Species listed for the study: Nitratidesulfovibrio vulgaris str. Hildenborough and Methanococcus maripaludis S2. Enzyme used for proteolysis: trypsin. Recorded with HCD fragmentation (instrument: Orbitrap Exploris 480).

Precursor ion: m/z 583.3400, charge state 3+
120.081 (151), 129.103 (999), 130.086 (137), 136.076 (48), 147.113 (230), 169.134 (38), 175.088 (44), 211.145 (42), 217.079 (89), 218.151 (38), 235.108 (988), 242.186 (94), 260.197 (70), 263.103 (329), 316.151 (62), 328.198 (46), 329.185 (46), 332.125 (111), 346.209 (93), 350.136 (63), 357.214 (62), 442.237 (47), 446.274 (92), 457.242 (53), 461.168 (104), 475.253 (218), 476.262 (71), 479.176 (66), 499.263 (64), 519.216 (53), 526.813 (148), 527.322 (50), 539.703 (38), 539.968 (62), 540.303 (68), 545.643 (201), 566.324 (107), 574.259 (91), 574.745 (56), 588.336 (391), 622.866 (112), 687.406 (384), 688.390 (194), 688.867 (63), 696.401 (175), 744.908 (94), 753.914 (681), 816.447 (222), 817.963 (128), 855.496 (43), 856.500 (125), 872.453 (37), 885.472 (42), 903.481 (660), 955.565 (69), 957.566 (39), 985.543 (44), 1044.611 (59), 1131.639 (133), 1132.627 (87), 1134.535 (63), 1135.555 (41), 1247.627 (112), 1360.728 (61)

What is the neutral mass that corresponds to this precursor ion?
1746.998 Da, found by subtracting 1.00728 from the m/z and multiplying the difference by 3.

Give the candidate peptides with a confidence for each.
* LKDFLSSGERIELIK	very strong, 99%

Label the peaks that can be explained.
  120.081 Imm-F
  129.103 y(1)-H2O+
  130.086 y(1)-NH3+
  147.113 y(1)+
  242.186 b(2)+
  260.197 y(2)+
  357.214 b(3)+
  545.643 y(14)+++
  566.324 y(10)++
  622.866 y(11)++
  696.401 y(12)++
  744.908 b(13)++
  753.914 y(13)++
  817.963 y(14)++
  957.566 y(8)+
  1044.611 y(9)+
  1131.639 y(10)+